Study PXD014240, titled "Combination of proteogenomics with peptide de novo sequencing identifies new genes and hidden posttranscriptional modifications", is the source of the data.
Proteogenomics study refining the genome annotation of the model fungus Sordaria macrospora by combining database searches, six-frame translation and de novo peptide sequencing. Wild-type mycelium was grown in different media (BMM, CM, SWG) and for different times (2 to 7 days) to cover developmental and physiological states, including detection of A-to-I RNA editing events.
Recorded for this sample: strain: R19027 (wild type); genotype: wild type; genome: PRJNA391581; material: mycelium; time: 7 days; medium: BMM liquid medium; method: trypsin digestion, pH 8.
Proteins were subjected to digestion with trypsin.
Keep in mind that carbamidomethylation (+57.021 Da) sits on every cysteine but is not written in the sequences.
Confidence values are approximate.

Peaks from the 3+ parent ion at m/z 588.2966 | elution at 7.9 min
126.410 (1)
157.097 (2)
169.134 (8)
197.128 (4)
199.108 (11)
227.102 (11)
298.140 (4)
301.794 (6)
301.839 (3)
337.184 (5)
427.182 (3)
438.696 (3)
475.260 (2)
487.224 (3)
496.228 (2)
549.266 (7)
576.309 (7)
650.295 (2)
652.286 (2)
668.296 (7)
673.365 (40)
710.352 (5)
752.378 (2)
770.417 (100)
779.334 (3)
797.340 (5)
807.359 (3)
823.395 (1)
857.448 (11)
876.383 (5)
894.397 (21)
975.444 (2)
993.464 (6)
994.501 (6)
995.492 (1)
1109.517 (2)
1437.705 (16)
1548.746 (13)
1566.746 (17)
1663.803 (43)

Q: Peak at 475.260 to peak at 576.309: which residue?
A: Taking the difference yields 101.049, in agreement with threonine (T), residue mass 101.048.

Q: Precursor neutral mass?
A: 1761.868 Da, which is the difference m/z − 1.00728 multiplied by 3.

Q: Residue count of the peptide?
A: 16 residues.

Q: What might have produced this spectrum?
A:
1) VPEAEKDHSPPTVNSR (99%)

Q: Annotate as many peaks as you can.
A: 169.13 a2 | 197.13 b2 | 199.11 internal-PT | 227.10 internal-PE | 298.14 internal-PEA | 337.18 y6++ | 427.18 internal-PEAE | 475.26 y4 | 576.31 y5 | 673.37 y6 | 710.35 y13-H2O++ | 770.42 y7 | 823.40 y15-H2O++ | 857.45 y8 | 975.44 b9-H2O | 993.46 b9 | 994.50 y9 | 1109.52 y10 | 1437.71 y13 | 1548.75 y14-H2O | 1566.75 y14 | 1663.80 y15

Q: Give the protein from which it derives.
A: Uncharacterized protein (SMACR_05340, A0A8S8ZSR6), residues 116 to 131.

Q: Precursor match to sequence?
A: Expected m/z 588.2955; deviation +1.9 ppm.